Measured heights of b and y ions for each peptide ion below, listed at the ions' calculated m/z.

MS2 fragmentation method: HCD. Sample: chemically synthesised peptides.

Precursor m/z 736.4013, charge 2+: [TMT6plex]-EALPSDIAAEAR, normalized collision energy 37
175.1190 34 "y1"
246.1561 63 "y2"
359.2128 59 "b1"
375.1987 4 "y3"
430.2499 100 "b2"
446.2358 5 "y4"
517.2729 9 "y5"
543.3340 89 "b3"
630.3569 71 "y6"
640.3867 2 "b4"
745.3839 5 "y7"
832.4159 4 "y8"
842.4457 63 "b6"
929.4687 56 "y9"
955.5298 9 "b7"
1026.5669 7 "b8"
1042.5527 11 "y10"
1097.6040 5 "b9"
1113.5898 19 "y11"
1226.6466 5 "b10"

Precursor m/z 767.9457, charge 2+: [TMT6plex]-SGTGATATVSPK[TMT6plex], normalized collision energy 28
317.2022 17 "b1"
374.2237 5 "b2"
376.2757 10 "y1"
473.3285 100 "y2"
475.2714 12 "b3"
532.2928 5 "b4"
560.3605 54 "y3"
603.3300 17 "b5"
609.8482 4 "y11++"
659.4290 13 "y4"
704.3776 20 "b6"
760.4766 23 "y5"
775.4147 19 "b7"
831.5137 16 "y6"
876.4624 17 "b8"
932.5614 15 "y7"
975.5308 26 "b9"
1060.6200 9 "y9"
1062.5629 49 "b10"
1218.6891 6 "y11"

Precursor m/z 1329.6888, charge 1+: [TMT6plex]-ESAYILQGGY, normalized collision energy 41
182.0812 2 "y1"
239.1026 1 "y2"
359.2128 33 "b1"
446.2448 67 "b2"
517.2819 100 "b3"
680.3453 70 "b4"
793.4293 11 "b5"
906.5134 2 "b6"

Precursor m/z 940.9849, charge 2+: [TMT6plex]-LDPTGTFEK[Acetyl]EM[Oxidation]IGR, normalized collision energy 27
175.1190 3 "y1"
232.1404 2 "y2"
343.2543 14 "b1"
345.2245 2 "y3"
458.2812 100 "b2"
492.2599 3 "y4"
630.8373 1 "b9++"
656.3817 2 "b4"
713.4031 1 "b5"
791.4080 2 "y6"
814.4508 2 "b6"
961.5192 1 "b7"
1090.5618 3 "b8"
1260.6674 1 "b9"
1389.7100 2 "b10"
1423.6886 12 "y12"
1538.7156 2 "y13"

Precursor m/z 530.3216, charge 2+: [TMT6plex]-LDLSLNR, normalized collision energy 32
175.1190 58 "y1"
289.1619 4 "y2"
343.2543 19 "b1"
402.2459 4 "y3"
458.2812 97 "b2"
489.2780 9 "y4"
571.3653 22 "b3"
602.3621 100 "y5"
658.3973 57 "b4"
717.3890 29 "y6"
771.4814 37 "b5"
885.5243 44 "b6"

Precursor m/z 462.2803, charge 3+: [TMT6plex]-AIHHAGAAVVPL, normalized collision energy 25
132.1019 1 "y1"
229.1547 92 "y2"
328.2231 2 "y3"
344.7083 2 "b4++"
380.2268 5 "b5++"
408.7375 5 "b6++"
444.2561 17 "b7++"
479.7747 72 "b8++"
529.3088 100 "b9++"
551.3503 2 "b3"
578.8431 50 "b10++"
688.4092 2 "b4"

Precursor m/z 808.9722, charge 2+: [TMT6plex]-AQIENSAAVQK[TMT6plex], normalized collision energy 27
301.2073 77 "b1"
376.2757 86 "y1"
429.2659 73 "b2"
504.3343 100 "y2"
542.3500 70 "b3"
603.4027 45 "y3"
658.8722 9 "y10++"
671.3926 66 "b4"
674.4398 40 "y4"
745.4769 31 "y5"
785.4355 32 "b5"
832.5090 37 "y6"
872.4675 29 "b6"
943.5046 32 "b7"
946.5519 46 "y7"
1014.5417 39 "b8"
1075.5945 53 "y8"
1113.6101 55 "b9"
1188.6786 29 "y9"

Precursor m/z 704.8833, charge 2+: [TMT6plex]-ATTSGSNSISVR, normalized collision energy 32
175.1190 100 "y1"
274.1874 8 "y2"
301.2073 72 "b1"
361.2194 9 "y3"
402.2550 31 "b2"
474.3035 9 "y4"
503.3027 22 "b3"
561.3355 7 "y5"
590.3347 17 "b4"
647.3562 10 "b5"
675.3784 8 "y6"
734.3882 16 "b6"
762.4105 7 "y7"
819.4319 27 "y8"
848.4312 18 "b7"
906.4639 36 "y9"
935.4631 49 "b8"
1007.5116 46 "y10"
1048.5472 36 "b9"
1108.5593 97 "y11"
1135.5792 37 "b10"
1234.6477 37 "b11"